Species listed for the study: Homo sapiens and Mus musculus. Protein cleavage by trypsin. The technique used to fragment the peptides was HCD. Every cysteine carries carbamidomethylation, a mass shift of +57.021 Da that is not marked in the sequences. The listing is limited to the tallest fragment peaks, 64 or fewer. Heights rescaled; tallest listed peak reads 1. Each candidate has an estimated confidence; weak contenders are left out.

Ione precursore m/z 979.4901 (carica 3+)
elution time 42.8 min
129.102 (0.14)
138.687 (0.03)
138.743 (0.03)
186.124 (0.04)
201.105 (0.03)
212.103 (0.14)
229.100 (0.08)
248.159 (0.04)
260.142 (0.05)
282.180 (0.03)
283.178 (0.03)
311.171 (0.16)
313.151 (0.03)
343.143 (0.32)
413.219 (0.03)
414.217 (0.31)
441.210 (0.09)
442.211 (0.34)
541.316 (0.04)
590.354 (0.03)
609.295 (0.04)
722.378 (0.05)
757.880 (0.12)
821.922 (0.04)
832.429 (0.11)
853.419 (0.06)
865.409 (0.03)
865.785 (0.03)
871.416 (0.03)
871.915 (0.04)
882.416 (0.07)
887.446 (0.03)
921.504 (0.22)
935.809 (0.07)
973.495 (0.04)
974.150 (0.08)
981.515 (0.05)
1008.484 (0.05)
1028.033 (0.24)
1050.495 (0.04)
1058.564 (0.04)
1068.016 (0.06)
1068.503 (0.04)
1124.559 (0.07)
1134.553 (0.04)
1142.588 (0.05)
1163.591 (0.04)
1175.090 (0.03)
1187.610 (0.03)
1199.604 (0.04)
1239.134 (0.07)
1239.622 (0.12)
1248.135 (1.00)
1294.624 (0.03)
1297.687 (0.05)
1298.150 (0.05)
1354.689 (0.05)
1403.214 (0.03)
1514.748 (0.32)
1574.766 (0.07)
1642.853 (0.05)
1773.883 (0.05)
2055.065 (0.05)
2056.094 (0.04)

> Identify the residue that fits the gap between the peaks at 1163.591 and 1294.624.
The match is methionine (M): gap 131.033, residue mass 131.040.

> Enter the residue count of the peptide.
Length: 26 residues.

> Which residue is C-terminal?
Lysine [K].

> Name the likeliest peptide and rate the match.
MPNVPNTQPAIMKPTEEHPAYTQITK (99%)

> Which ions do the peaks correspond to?
129.102 = y1-H2O, 201.105 = a2, 212.103 = int(PN), 229.100 = b2, 248.159 = y2, 260.142 = int(MK), 282.180 = int(PAI), 311.171 = int(PNV), 313.151 = int(PNT), 343.143 = b3, 413.219 = int(PAIM), 414.217 = a4, 441.210 = int(PNTQ), 442.211 = b4, 541.316 = int(PAIMK), 590.354 = y5, 609.295 = int(PNTQPA), 757.880 = y13^2, 821.922 = y14^2, 882.416 = b8, 887.446 = y15^2, 921.504 = y8, 935.809 = y25^3, 973.495 = precursor-H2O^3, 1008.484 = b18^2, 1028.033 = y18^2, 1050.495 = b10, 1058.564 = y9, 1142.588 = y20^2, 1163.591 = b11, 1187.610 = y10, 1199.604 = y21^2, 1239.134 = y22-H2O^2, 1239.622 = y22-NH3^2, 1248.135 = y22^2, 1294.624 = b12, 1297.687 = y23^2, 1354.689 = y24^2, 1403.214 = y25^2, 1514.748 = y13, 1642.853 = y14, 1773.883 = y15, 2055.065 = y18